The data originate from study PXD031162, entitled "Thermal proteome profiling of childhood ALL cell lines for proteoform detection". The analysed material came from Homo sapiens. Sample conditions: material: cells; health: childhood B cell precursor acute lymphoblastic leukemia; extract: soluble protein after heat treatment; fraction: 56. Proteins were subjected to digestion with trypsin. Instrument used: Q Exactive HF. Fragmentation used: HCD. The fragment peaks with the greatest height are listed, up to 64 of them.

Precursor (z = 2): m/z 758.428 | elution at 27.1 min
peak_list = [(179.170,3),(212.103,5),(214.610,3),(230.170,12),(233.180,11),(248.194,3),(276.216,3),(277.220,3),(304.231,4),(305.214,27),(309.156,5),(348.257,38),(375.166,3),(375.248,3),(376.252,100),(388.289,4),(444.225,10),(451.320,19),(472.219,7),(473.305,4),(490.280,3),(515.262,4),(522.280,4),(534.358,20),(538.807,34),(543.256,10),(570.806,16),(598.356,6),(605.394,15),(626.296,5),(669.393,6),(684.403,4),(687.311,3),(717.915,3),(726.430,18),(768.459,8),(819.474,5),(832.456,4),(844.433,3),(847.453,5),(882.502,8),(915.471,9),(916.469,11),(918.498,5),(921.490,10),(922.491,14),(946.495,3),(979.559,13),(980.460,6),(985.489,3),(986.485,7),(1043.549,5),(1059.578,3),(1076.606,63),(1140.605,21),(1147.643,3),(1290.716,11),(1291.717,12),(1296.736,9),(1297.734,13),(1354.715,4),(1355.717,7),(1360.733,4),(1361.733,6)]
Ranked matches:
#1 [+304.2071]-APPNYAM[+15.9949]K[+304.2071] - 99%
Modifications: a TMTpro tag on the N-terminus, oxidation on M7 and a TMTpro tag on K8
Formula: C56[13C]14H112N12[15N]4O18S
Theoretical neutral mass: 1514.8412 Da
Matched intensity: 68%
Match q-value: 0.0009
Protein: RNA polymerase-associated protein RTF1 homolog (RTF1, Q92541)
Peak identities: {"y1": 451.320, "y2": 598.356, "y3": 669.393, "y4": 832.456, "y5": 946.495, "y6": 1043.549, "y6^2+": 522.280, "y7": 1140.605, "y7^2+": 570.806, "b1": 376.252, "b2": 473.305, "b4": 684.403, "b6": 918.498, "y2-CH4SO": 534.358, "y3-CH4SO": 605.394, "y4-CH4SO": 768.459, "y5-CH4SO": 882.502, "y6-CH4SO": 979.559, "y6-CH4SO^2+": 490.280, "y7-CH4SO": 1076.606, "y7-CH4SO^2+": 538.807, "a1": 348.257, "parent-CH4SO^2+": 726.430, "internal PPN": 309.156, "internal PNY": 375.166, "internal PPNY": 472.219, "internal PPNYA": 543.256, "tag ion": 305.214}